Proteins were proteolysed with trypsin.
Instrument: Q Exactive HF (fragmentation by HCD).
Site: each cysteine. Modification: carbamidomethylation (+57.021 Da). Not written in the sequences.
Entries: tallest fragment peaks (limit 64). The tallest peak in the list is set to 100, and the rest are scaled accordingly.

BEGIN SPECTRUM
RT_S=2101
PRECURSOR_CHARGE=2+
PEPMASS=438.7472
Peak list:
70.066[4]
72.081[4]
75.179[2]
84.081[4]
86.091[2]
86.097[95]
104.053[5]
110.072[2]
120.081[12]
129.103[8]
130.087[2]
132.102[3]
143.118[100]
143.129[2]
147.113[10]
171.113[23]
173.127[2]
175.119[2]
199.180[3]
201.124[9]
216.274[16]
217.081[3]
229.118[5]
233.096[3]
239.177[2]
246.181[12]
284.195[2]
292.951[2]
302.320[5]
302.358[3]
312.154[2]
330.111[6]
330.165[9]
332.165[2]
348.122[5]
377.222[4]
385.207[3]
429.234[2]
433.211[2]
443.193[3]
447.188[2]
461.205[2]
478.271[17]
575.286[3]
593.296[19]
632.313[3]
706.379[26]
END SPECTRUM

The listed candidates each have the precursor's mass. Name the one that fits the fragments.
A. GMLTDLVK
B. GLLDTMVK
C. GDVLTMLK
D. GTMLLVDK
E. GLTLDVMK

GLLDTMVK, choice B. In terms of matched b and y ions, the counts are 2 for A, 8 for B, 2 for C, 1 for D and 4 for E.

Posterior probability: 99%
What each peak is:
| m/z | ion |
|---|---|
| 72.08 | V immonium |
| 84.08 | K-NH3 immonium |
| 86.10 | L/I immonium |
| 104.05 | M immonium |
| 129.10 | y1-H2O |
| 130.09 | y1-NH3 |
| 143.12 | a2 |
| 147.11 | y1 |
| 171.11 | b2 |
| 201.12 | int(LD-CO) |
| 217.08 | int(DT) |
| 229.12 | int(LD) |
| 233.10 | int(TM) |
| 246.18 | y2 |
| 284.20 | b3 |
| 312.15 | int(LDT-H2O) |
| 330.11 | int(DTM-H2O) |
| 330.17 | int(LDT) |
| 332.17 | int(TMV) |
| 348.12 | int(DTM) |
| 377.22 | y3 |
| 447.19 | int(DTMV) |
| 461.21 | int(LDTM) |
| 478.27 | y4 |
| 575.29 | y5-H2O |
| 593.30 | y5 |
| 706.38 | y6 |